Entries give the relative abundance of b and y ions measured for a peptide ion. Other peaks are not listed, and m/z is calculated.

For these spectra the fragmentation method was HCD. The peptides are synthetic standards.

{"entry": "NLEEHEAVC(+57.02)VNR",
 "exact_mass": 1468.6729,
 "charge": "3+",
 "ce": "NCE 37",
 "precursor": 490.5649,
 "mz_values": [175.119, 228.134, 274.634, 289.162, 324.168, 357.177, 376.664, 388.230, 486.219, 492.738, 548.261, 557.259, 621.780, 623.278, 647.329, 678.322, 718.366, 752.321, 823.358, 847.409, 984.468, 1113.511],
 "intensity_values": [24, 7, 8, 23, 1, 2, 1, 38, 1, 23, 100, 3, 3, 1, 34, 3, 55, 3, 2, 48, 5, 2],
 "ann": ["y(1)", "b(2)", "y(4)++", "y(2)", "y(5)++", "b(3)", "b(6)++", "y(3)", "b(4)", "y(8)++", "y(4)", "y(9)++", "y(10)++", "b(5)", "y(5)", "y(11)++", "y(6)", "b(6)", "b(7)", "y(7)", "y(8)", "y(9)"]}

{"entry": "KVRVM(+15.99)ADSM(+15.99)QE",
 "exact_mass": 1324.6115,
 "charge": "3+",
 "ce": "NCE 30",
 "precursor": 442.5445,
 "mz_values": [148.060, 408.723, 452.239, 525.757, 589.786, 816.440],
 "intensity_values": [100, 30, 99, 100, 27, 16],
 "ann": ["y(1)", "b(7)++", "b(8)++", "b(9)++", "b(10)++", "b(7)"]}

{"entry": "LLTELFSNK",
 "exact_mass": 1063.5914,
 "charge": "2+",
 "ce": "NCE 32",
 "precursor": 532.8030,
 "mz_values": [147.113, 227.175, 261.156, 328.223, 348.188, 419.719, 457.266, 476.261, 495.256, 608.340, 737.383, 838.430, 951.515],
 "intensity_values": [8, 33, 9, 5, 21, 1, 5, 2, 24, 27, 17, 100, 15],
 "ann": ["y(1)", "b(2)", "y(2)", "b(3)", "y(3)", "y(7)++", "b(4)", "y(8)++", "y(4)", "y(5)", "y(6)", "y(7)", "y(8)"]}

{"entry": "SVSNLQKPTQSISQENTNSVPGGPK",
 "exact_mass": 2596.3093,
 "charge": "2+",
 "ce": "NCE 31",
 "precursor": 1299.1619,
 "mz_values": [147.113, 187.108, 244.166, 274.140, 301.187, 358.208, 388.183, 455.261, 501.267, 554.330, 629.325, 641.362, 755.405, 757.420, 854.473, 856.452, 920.955, 921.963, 955.521, 970.495, 985.003, 1049.032, 1083.579, 1099.538, 1105.574, 1162.596, 1170.611, 1206.112, 1227.596, 1255.646, 1283.695, 1314.628, 1427.713, 1514.745, 1627.829, 1642.803, 1743.851, 1840.904, 1956.962, 1968.999],
 "intensity_values": [1, 2, 4, 1, 5, 3, 5, 100, 13, 4, 6, 4, 2, 3, 1, 2, 1, 1, 1, 4, 5, 1, 2, 2, 1, 1, 1, 2, 1, 1, 2, 6, 1, 4, 1, 1, 1, 10, 1, 1],
 "ann": ["y(1)", "b(2)", "y(2)", "b(3)", "y(3)", "y(4)", "b(4)", "y(5)", "b(5)", "y(6)", "b(6)", "y(7)", "y(8)", "b(7)", "b(8)", "y(9)", "y(18)++", "b(17)++", "b(9)", "y(10)", "y(19)++", "y(20)++", "b(10)", "y(11)", "y(21)++", "y(22)++", "b(11)", "y(23)++", "y(12)", "y(24)++", "b(12)", "y(13)", "y(14)", "y(15)", "b(15)", "y(16)", "y(17)", "y(18)", "b(18)", "y(19)"]}

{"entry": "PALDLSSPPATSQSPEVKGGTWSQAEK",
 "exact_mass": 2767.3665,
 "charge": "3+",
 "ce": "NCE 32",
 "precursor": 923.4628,
 "mz_values": [147.113, 169.097, 276.155, 282.181, 347.193, 397.208, 475.251, 482.230, 510.292, 546.278, 562.283, 595.812, 597.324, 684.356, 708.859, 748.362, 752.376, 781.409, 816.405, 849.410, 903.468, 906.432, 910.445, 949.499, 963.453, 994.490, 1043.016, 1086.532, 1091.548, 1130.048, 1190.616, 1319.659, 1416.712, 1503.744, 1718.834, 1987.972],
 "intensity_values": [10, 80, 5, 28, 14, 100, 7, 2, 17, 2, 14, 3, 9, 10, 7, 8, 2, 2, 5, 2, 2, 7, 3, 3, 26, 17, 48, 5, 13, 3, 5, 4, 17, 6, 2, 2],
 "ann": ["y(1)", "b(2)", "y(2)", "b(3)", "y(3)", "b(4)", "y(4)", "y(9)++", "b(5)", "y(10)++", "y(5)", "y(11)++", "b(6)", "b(7)", "y(13)++", "y(6)", "y(14)++", "b(8)", "y(15)++", "y(7)", "b(18)++", "y(8)", "y(17)++", "b(10)", "y(9)", "y(19)++", "y(20)++", "y(21)++", "y(10)", "y(22)++", "y(11)", "y(12)", "y(13)", "y(14)", "y(16)", "y(19)"]}

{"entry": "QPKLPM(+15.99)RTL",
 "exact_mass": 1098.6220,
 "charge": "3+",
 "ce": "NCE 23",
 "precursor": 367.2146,
 "mz_values": [132.102, 233.150, 317.173, 356.197, 389.251, 437.763, 484.771, 486.289, 536.286, 564.350, 633.339, 746.423],
 "intensity_values": [8, 5, 100, 5, 32, 19, 9, 15, 46, 4, 60, 6],
 "ann": ["y(1)", "y(2)", "y(5)++", "b(6)++", "y(3)", "y(7)++", "b(8)++", "y(8)++", "y(4)", "b(5)", "y(5)", "y(6)"]}

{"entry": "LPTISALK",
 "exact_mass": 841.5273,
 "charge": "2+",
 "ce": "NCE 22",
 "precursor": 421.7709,
 "mz_values": [147.113, 211.144, 260.197, 312.192, 316.703, 365.229, 418.266, 531.350, 583.345, 632.398, 696.429, 729.451],
 "intensity_values": [3, 10, 1, 2, 2, 100, 3, 4, 2, 22, 1, 23],
 "ann": ["y(1)", "b(2)", "y(2)", "b(3)", "y(6)++", "y(7)++", "y(4)", "y(5)", "b(6)", "y(6)", "b(7)", "y(7)"]}

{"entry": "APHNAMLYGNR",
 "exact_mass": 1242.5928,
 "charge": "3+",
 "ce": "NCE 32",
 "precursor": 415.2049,
 "mz_values": [169.097, 175.119, 210.603, 246.122, 255.127, 289.162, 306.156, 311.642, 346.183, 420.199, 491.236, 509.247, 538.259, 622.331, 735.361, 753.371, 824.408, 938.451],
 "intensity_values": [2, 20, 1, 2, 4, 5, 4, 1, 76, 16, 20, 100, 1, 29, 4, 1, 1, 1],
 "ann": ["b(2)", "y(1)", "b(4)++", "b(5)++", "y(4)++", "y(2)", "b(3)", "b(6)++", "y(3)", "b(4)", "b(5)", "y(4)", "y(9)++", "y(5)", "b(7)", "y(6)", "y(7)", "y(8)"]}